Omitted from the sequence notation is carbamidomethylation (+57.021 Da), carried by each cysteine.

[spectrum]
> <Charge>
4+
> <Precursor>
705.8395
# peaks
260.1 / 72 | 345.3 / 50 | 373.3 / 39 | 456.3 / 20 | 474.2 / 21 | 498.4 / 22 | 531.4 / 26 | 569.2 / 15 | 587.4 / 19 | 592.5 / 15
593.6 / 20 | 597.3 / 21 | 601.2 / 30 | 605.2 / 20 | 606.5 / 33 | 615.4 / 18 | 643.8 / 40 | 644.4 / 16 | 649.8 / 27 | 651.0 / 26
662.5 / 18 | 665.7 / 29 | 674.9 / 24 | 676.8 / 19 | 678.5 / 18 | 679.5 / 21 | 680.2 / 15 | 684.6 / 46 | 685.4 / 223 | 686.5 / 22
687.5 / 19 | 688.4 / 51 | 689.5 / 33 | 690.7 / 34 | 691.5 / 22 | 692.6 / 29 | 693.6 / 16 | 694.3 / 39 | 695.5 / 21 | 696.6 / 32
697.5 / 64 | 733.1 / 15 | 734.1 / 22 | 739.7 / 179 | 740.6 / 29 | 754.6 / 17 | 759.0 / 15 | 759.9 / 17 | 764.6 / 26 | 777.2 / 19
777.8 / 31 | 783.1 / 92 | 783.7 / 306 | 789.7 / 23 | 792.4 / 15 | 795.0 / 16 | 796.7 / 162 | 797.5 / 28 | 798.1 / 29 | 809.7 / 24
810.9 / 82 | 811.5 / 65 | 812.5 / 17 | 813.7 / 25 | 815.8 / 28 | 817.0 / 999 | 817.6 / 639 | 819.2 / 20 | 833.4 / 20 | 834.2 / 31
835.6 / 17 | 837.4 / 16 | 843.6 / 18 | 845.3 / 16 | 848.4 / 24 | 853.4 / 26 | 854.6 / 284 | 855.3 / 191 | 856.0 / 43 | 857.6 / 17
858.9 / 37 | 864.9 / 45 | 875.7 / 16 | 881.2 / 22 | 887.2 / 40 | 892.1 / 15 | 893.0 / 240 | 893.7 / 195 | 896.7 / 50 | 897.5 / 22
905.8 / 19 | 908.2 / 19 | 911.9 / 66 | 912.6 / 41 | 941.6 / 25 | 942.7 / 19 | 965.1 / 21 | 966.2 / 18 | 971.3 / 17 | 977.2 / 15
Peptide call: SGDITMTWHSIYQDLMSAVSVVHDK
Match probability: 99%
Calculated monoisotopic mass: 2819.3259 Da
Intensity explained: 41%
Cleavages seen: 12 of 24
Measured neutral mass: 2819.329 Da
Residues whose order the peaks leave open: S1-G2, T7-W8, H9-I11, Y12-M16, S20-V21, V22-K25
Peak assignments: {"260.1": "b3", "373.3": "b4", "474.2": "b5", "498.4": "y4", "684.6": "y6", "739.7": "y19 3+", "783.7": "y7", "796.7": "y14 2+", "817.0": "y21 3+", "854.6": "y8", "893.0": "y23 3+", "941.6": "y9", "942.7": "y9 iso1", "965.1": "y17 2+"}

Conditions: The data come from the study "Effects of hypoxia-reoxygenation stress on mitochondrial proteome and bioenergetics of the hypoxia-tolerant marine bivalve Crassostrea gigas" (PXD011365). This one is from Magallana gigas. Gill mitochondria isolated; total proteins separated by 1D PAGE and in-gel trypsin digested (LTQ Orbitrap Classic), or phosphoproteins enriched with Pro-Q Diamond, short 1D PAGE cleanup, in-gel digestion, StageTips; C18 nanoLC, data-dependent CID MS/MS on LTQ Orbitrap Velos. Sample conditions: material: gill mitochondria; extract: phosphoprotein-enriched mitochondrial proteins. Digestion was done with trypsin. The fragment scans are low resolution (about ±0.5 m/z).